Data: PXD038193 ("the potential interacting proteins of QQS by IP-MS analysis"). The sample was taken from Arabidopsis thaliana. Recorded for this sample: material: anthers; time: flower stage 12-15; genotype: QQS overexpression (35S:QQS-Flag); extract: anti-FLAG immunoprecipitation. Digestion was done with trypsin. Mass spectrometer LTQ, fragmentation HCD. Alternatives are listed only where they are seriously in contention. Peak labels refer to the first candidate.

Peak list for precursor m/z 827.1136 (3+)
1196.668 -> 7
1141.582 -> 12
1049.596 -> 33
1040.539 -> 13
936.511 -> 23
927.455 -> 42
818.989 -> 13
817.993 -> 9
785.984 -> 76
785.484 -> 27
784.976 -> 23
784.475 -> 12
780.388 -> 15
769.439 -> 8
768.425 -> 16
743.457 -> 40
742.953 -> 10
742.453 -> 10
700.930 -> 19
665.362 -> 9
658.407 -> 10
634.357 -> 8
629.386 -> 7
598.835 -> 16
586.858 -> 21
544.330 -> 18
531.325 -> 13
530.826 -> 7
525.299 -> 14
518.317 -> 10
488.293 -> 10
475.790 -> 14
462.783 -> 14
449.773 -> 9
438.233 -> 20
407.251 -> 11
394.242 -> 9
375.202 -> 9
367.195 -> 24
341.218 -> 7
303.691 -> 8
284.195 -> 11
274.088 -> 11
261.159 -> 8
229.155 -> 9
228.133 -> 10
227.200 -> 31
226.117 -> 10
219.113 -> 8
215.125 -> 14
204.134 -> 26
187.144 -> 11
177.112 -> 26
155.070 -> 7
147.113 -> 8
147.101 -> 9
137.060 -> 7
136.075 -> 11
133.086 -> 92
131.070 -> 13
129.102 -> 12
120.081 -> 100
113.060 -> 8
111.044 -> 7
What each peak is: 120.081 immonium F, 129.102 y1-H2O, 136.075 immonium Y, 147.113 y1, 204.134 y2, 284.195 b3, 341.218 internal-LVQ, 367.195 y3, 438.233 y4, 665.362 y6, 768.425 b7, 780.388 y7, 927.455 y8, 936.511 b9, 1040.539 y9, 1049.596 b10, 1141.582 y10, 1196.668 b11
Candidate: IGLVQQEPALFAATIFDNIAYGK [firm]
Elemental formula: C116H179N27O33 | Calculated monoisotopic mass: 2478.3159 Da | Matched intensity: 35% | Bond coverage: 14 of 22 | Stretches of unproven order: I1-L3, V4-E7, P8-A9, N18-I19